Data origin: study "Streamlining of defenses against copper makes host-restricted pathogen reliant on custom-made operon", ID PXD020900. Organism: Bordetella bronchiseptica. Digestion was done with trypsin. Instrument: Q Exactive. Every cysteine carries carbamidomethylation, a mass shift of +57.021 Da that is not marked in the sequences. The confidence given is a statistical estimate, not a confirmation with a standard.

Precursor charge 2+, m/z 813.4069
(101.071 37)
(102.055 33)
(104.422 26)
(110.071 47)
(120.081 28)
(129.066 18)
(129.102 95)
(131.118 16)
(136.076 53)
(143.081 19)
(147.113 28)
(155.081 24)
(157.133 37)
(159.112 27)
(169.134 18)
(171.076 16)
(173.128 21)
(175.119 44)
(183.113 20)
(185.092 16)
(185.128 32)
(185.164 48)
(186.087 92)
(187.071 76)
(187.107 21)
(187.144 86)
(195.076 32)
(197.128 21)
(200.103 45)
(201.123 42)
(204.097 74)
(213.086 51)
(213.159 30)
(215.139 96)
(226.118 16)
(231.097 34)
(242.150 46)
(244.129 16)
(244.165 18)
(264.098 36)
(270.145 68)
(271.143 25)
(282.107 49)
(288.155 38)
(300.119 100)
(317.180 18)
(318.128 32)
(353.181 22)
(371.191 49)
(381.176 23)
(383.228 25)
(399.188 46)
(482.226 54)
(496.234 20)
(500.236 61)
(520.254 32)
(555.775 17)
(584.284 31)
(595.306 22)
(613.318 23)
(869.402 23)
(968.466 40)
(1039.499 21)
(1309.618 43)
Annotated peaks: 204.097 = y2, 317.180 = y3, 244.129 = b2, 869.402 = b8, 968.466 = b9, 1039.499 = b10, 520.254 = b10^2+, 555.775 = b11^2+, 584.284 = b12^2+, 1309.618 = b14, 186.087 = y2-H2O, 187.071 = y2-NH3, 371.191 = y4-NH3, 226.118 = b2-H2O, 101.071 = immonium Q, 102.055 = immonium E
Best hit: KDVNPDEAVAAGAAIQG [secure, 99%]
Modified residues: none
Theoretical neutral mass: 1624.8057 Da
Mass error: -3.9 ppm
Share of listed intensity explained: 26%
Backbone bonds with an ion: 8 of 16
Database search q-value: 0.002
Protein match: Chaperone protein DnaK (dnaK, Q7WGI4)
Residues: 364-380
Precursor neutral mass: 1624.799 Da
Order not shown by the fragments: K1-D2, V3-A8, Q16-G17